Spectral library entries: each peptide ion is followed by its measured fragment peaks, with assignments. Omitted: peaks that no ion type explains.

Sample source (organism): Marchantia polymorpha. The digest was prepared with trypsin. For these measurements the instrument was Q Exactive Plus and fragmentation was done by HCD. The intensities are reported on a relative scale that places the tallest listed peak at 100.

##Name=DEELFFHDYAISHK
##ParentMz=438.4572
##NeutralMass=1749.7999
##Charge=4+
m/z | abundance (%) | Ion
102.055 | 26 | immonium E
110.071 | 55 | immonium H
120.081 | 100 | immonium F
129.102 | 13 | y1-H2O
130.086 | 10 | y1-NH3
136.075 | 29 | immonium Y
147.113 | 13 | y1
217.081 | 80 | a2
225.098 | 36 | int SH
245.076 | 33 | b2
253.092 | 13 | int HD
266.161 | 10 | y2-H2O
267.147 | 9 | y2-NH3
284.171 | 17 | y2
285.134 | 20 | int FH
353.192 | 8 | y3-H2O
371.203 | 49 | y3
374.118 | 11 | b3
400.160 | 9 | int FHD
422.207 | 8 | y10(3+)
476.735 | 8 | y8-H2O(2+)
484.286 | 20 | y4
485.740 | 44 | y8(2+)
547.228 | 8 | int FFHD
555.323 | 13 | y5
559.274 | 27 | y9(2+)
632.807 | 24 | y10(2+)
718.385 | 10 | y6
833.414 | 19 | y7
$$$$
Assignment confidence: 99%

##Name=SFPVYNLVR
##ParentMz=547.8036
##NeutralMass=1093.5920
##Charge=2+
m/z | abundance (%) | Ion
120.081 | 31 | immonium F
136.075 | 14 | immonium Y
169.133 | 63 | int PV-CO
175.119 | 23 | y1
197.128 | 36 | int PV
207.112 | 88 | a2
235.107 | 12 | b2
274.187 | 31 | y2
430.752 | 71 | y7(2+)
501.314 | 13 | y4
664.375 | 100 | y5
763.445 | 37 | y6
860.496 | 79 | y7
$$$$
Assignment confidence: 99%